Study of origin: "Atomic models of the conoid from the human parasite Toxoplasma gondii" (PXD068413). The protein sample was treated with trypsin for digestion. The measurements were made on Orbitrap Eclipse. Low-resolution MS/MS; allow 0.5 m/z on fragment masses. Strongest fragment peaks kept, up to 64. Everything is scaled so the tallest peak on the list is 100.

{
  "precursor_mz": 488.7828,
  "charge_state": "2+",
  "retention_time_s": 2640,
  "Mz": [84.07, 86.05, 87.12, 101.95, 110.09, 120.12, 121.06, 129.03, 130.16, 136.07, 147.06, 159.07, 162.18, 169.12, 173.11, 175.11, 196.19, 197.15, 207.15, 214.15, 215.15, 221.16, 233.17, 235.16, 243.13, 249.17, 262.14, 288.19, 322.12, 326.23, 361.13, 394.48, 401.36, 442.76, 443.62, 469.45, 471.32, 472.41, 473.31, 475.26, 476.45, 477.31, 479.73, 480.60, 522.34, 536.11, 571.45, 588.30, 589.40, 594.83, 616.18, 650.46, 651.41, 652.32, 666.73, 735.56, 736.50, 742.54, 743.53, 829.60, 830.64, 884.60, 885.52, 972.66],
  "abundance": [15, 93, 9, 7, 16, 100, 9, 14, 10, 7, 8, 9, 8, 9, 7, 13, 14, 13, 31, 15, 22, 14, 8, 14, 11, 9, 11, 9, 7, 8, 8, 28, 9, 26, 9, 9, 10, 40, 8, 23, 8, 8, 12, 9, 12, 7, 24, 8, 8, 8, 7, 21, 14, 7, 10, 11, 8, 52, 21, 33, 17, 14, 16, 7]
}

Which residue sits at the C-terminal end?
R, arginine.

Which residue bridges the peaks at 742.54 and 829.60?
gap=87.06; residue=serine (S); residue mass=87.03

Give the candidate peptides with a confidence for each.
- FSGNVALIR (99%)

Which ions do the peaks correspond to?
y1 (175.11), y2 (288.19), y3 (401.36), y4 (472.41), y5 (571.45), y7 (742.54), y8 (829.60), b2 (235.16), a2 (207.15), a5 (477.31), p-H2O²⁺ (479.73), L/I immonium (86.05), y4 13C (473.31), y7 13C (743.53), y8 13C (830.64)